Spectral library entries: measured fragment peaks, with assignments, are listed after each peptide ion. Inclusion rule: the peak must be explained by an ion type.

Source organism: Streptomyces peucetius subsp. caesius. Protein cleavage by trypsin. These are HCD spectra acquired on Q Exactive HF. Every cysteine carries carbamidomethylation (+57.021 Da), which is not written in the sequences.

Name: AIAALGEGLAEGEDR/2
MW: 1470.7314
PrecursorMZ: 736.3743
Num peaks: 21
143.118 13 LG-28 internal
157.134 56 a(2)
171.112 8 LG internal
175.120 45 y(1)
185.129 60 b(2)
244.093 8 GEG internal
256.166 84 b(3)
290.145 14 y(2)
299.209 19 a(4)
300.155 8 LGE internal
327.203 48 b(4)
476.210 23 y(4)
605.256 15 y(5)
676.290 31 y(6)
789.375 10 y(7)
846.396 40 y(8)
975.439 17 y(9)
1032.459 100 y(10)
1145.544 36 y(11)
1216.584 14 y(12)
1287.614 13 y(13)
Certainty: confident, 99%

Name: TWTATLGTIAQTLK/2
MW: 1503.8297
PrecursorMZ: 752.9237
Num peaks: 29
129.103 32 y(1)-18
145.097 8 TA-28 internal
147.113 14 y(1)
159.078 8 GT internal
159.092 25 immonium W
173.093 14 TA internal
242.186 29 y(2)-18
256.129 11 TAT-18 internal
260.140 100 a(2)
270.123 10 b(2)-18
274.139 11 TAT internal
288.134 76 b(2)
343.198 7 QTL internal
361.244 18 y(3)
371.171 23 b(3)-18
389.181 13 b(3)
442.210 10 b(4)-18
471.293 7 y(4)-18
472.276 12 y(4)-17
489.303 15 y(4)
543.254 7 b(5)-18
560.340 40 y(5)
673.424 10 y(6)
774.471 20 y(7)
831.494 79 y(8)
944.580 25 y(9)
1027.619 8 y(10)-18
1116.659 25 y(11)
1217.712 43 y(12)
Certainty: confident, 99%